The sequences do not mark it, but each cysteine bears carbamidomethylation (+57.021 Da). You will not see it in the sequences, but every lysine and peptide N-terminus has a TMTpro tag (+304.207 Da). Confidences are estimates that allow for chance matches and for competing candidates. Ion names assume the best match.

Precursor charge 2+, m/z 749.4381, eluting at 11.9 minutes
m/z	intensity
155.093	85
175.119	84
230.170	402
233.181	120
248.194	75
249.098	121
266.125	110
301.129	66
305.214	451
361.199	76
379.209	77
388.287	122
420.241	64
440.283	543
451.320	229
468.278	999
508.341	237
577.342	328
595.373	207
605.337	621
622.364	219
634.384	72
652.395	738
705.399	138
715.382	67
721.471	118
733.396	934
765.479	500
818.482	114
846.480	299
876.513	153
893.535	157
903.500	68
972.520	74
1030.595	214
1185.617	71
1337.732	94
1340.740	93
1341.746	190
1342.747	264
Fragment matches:
266.13,int. HQ
305.21,cleaved tag
379.21,int. HQI
440.28,a1
451.32,y1
468.28,b1
508.34,y2
577.34,a2
595.37,y3
605.34,b2
634.38,y4-H2O
652.40,y4
705.40,a3
715.38,b3-H2O
733.40,b3
765.48,y5
818.48,a4
846.48,b4
876.51,y6-NH3
893.54,y6
903.50,b5
972.52,b6-H2O
1030.60,y7
Likeliest peptide: YHQIGSGK
Probability correct: 0.99
PTMs: only the fixed ones | Chemical formula: C55[13C]14H110N14[15N]4O18 | Error: +1.3 ppm | Bond coverage: 7 of 7 | Protein match: Heterogeneous nuclear ribonucleoprotein D-like (Hnrnpdl, Q3SWU3) | Location: 198-205 | Observed mass: 1496.862 Da | Residues the ladder does not order: none

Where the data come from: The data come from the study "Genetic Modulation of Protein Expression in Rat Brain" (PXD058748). The specimen is from Rattus norvegicus. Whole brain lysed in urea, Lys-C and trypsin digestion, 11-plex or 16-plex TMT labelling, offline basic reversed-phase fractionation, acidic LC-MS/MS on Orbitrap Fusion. Recorded for this sample: material: whole brain. Proteolysis: trypsin. Instrument: Orbitrap Fusion; fragmentation: HCD.